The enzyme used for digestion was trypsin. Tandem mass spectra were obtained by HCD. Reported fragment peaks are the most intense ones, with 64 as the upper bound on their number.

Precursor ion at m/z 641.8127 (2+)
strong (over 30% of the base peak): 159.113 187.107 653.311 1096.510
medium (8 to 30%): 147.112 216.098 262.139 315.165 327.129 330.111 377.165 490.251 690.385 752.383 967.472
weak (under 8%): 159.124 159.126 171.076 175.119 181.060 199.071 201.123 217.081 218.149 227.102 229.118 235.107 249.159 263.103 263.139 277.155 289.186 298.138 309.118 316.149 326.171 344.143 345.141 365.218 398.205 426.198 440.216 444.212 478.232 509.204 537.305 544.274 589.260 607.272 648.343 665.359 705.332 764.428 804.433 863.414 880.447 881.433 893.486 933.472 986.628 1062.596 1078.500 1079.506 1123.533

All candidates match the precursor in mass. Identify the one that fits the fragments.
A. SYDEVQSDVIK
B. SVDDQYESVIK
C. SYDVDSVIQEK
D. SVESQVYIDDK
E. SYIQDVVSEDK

SVESQVYIDDK, option D. The b and y ion matches total 1 for A, 3 for B, 1 for C, 11 for D and 3 for E.

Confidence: 99%
Peak assignments: a2 at 159.113 | b2 at 187.107 | y5 at 653.311 | y9 at 1096.510 | y8 at 967.472 | y3 at 377.165 | y2 at 262.139 | y4 at 490.251 | y6 at 752.383 | y1 at 147.112 | internal ESQ-H2O at 327.129 | internal SQV at 315.165 | internal SQ at 216.098 | y7-NH3 at 863.414 | y9-H2O M+1 at 1079.506 | internal VY at 263.139 | y9-H2O at 1078.500 | internal ESQ at 345.141 | b3 at 316.149 | internal ES-H2O at 199.071 | internal YI-CO at 249.159 | internal VE at 229.118 | internal VE-CO at 201.123 | y7 at 880.447 | internal SQVY at 478.232 | internal ES at 217.081 | b3-H2O at 298.138 | internal YI at 277.155 | internal IDD at 344.143